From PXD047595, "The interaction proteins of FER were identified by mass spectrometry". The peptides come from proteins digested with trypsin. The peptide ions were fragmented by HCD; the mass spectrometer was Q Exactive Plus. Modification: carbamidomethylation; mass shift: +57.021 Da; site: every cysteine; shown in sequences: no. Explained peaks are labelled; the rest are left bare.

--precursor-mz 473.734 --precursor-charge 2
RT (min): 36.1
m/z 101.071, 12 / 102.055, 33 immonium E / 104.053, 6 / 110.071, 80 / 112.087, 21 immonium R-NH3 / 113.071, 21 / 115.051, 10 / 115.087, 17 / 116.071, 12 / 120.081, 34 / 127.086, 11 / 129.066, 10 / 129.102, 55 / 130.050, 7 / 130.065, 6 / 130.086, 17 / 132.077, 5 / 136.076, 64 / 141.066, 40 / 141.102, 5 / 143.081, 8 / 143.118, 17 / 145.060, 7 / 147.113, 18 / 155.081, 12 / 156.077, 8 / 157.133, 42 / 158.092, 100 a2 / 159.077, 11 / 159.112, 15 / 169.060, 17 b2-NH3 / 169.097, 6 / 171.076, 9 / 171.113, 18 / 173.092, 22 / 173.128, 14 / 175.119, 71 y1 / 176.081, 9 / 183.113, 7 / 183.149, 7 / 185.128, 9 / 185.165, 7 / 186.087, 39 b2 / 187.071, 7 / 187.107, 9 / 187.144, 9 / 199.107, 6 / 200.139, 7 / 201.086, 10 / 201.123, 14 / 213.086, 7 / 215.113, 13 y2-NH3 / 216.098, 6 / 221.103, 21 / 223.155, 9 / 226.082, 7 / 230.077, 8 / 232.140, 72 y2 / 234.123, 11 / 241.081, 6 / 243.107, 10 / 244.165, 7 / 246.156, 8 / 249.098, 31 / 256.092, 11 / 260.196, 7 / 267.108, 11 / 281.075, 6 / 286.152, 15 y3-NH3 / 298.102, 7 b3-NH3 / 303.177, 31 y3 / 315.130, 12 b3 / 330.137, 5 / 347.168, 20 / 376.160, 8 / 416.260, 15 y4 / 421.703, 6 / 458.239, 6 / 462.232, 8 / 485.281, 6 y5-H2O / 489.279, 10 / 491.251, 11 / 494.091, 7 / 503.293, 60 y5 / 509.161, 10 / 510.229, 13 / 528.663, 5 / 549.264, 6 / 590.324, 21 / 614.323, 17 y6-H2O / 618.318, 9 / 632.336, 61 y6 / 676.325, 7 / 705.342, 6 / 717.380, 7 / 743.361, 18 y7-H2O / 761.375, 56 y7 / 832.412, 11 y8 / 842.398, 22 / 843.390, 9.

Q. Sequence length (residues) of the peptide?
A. 9 residues long.

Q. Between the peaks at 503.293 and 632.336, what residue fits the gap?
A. Delta = 129.043; match: glutamate (E) (residue mass 129.043).

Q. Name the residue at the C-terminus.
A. Arginine, R.

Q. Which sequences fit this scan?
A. NAEESLAGR
Certainty: 99%
Close rivals: none in contention

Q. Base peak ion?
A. m/z 158.092 is a2: the first 2 residues (NA), charge 1+, minus CO.